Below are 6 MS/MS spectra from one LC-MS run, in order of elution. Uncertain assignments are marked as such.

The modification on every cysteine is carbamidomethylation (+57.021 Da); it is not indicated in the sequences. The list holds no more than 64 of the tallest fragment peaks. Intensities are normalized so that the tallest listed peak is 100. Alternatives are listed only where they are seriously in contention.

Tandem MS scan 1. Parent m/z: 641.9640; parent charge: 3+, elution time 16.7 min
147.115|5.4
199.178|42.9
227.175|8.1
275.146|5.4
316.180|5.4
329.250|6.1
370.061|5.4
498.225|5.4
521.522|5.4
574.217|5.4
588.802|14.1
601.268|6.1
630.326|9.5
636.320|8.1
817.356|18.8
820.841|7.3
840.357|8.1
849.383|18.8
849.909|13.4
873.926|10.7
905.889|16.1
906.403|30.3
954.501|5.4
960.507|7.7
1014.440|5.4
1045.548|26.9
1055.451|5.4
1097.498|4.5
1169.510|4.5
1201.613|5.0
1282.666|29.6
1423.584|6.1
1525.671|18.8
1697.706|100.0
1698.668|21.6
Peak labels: y14 (1697.71) | a2 (199.18) | y15++ 13C (906.40) | y12 (1525.67) | y14-CH4SO++ (817.36) | y14++ (849.38) | y15++ (905.89) | b2 (227.18) | y14-H2O++ (840.36) | y13++ (820.84) | y1 (147.12) | y9 (1169.51)
Leading candidate: ILGDAREDEM[+15.9949]EM[+15.9949]NLQK (confidence 80%) / another sequence or form (confidence 20%)

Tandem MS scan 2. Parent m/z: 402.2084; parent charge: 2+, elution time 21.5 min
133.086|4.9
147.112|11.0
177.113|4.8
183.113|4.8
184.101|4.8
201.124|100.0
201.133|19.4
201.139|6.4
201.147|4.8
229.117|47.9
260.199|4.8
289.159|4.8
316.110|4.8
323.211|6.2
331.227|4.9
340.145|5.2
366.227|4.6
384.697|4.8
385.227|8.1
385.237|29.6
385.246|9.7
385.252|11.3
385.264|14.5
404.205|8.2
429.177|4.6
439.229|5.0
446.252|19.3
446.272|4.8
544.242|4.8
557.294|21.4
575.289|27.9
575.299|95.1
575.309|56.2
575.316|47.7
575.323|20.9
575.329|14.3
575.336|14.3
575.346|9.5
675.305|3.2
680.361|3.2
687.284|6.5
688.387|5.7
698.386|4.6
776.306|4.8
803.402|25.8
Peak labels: a2 (201.12) | y5 (575.30) | b2 (229.12) | parent (803.40) | y5-H2O (557.29) | y4 (446.25) | y1 (147.11) | y6 (688.39) | b3-H2O (340.15) | y3 (331.23) | y2 (260.20) | EDA internal (316.11) | b5 (544.24)
Leading candidate: DLEDALK (confidence 95%)
Theoretical neutral mass: 802.4072 Da
Backbone bonds with an ion: 6 of 6
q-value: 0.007

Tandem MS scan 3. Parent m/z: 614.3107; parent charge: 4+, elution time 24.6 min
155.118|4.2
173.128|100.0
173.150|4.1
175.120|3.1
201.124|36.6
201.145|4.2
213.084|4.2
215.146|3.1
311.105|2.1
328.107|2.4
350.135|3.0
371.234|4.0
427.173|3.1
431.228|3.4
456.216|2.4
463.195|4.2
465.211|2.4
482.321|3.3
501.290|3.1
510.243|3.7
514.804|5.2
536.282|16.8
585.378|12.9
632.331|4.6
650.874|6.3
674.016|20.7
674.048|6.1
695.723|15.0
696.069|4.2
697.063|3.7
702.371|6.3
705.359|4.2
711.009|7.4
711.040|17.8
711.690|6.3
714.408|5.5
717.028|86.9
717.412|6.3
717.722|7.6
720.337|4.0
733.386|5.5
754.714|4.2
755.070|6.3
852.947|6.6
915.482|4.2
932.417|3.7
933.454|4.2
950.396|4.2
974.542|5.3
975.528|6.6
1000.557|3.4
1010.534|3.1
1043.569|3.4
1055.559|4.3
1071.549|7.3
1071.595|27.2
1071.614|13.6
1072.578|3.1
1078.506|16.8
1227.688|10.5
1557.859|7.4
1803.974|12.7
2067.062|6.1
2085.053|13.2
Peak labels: nothing assigned
Leading candidate: unknown

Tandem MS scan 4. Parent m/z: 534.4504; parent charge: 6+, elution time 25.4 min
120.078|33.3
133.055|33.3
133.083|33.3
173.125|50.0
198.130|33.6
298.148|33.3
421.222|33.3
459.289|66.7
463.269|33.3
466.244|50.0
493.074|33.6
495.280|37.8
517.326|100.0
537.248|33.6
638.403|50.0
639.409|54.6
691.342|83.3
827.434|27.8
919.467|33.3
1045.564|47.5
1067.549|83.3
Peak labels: nothing assigned
Leading candidate: unknown

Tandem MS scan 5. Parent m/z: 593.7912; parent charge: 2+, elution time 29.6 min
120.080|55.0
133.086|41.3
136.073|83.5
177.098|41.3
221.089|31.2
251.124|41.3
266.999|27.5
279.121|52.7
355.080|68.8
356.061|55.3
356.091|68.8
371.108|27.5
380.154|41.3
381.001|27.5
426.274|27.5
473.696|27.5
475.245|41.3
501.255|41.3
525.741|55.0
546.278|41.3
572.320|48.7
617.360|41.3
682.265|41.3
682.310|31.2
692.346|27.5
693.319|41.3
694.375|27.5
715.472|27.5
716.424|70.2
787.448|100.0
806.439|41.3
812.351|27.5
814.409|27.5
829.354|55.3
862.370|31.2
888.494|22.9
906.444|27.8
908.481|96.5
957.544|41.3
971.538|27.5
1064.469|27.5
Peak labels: nothing assigned
Leading candidate: unassigned

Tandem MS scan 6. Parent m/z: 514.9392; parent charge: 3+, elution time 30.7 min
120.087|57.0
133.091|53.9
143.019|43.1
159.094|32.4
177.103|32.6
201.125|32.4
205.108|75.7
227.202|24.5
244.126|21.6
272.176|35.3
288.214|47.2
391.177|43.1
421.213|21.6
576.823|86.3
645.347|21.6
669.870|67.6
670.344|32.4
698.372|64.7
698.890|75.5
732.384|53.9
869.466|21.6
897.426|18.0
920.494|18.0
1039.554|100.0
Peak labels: y9 (1039.55) | y10++ (576.82) | y11++ (669.87) | y12++ (698.37) | y6 (732.38) | y2 (288.21) | b3 (391.18) | a2 (177.10) | Imm-W (159.09) | y5 (645.35) | y7 (869.47)
Leading candidate: FGWLLGHSEVEIR (confidence 99%)
Theoretical neutral mass: 1541.7991 Da
Backbone bonds with an ion: 8 of 12
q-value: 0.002
Protein: Neutral ceramidase (T265_13542, A0A074ZS28)
Location: 651-663

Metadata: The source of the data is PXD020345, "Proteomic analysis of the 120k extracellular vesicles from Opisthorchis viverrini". Sample origin: Opisthorchis viverrini. The study characterises the proteome of purified 120k extracellular vesicles secreted by adult Opisthorchis viverrini liver flukes. The vesicles were split by sequential extraction into surface peptides released by trypsin shaving, intravesicular cargo proteins and membrane proteins. Cargo and membrane proteins were each run on a gel and cut into five slices. Sample conditions: material: 120k extracellular vesicles from adult worm excretory/secretory products; medium: RPMI 1640 with 1% glucose; extract: intravesicular cargo proteins (sonication release); fraction: gel slice 4. Digest: trypsin. The spectra were recorded on TripleTOF 6600.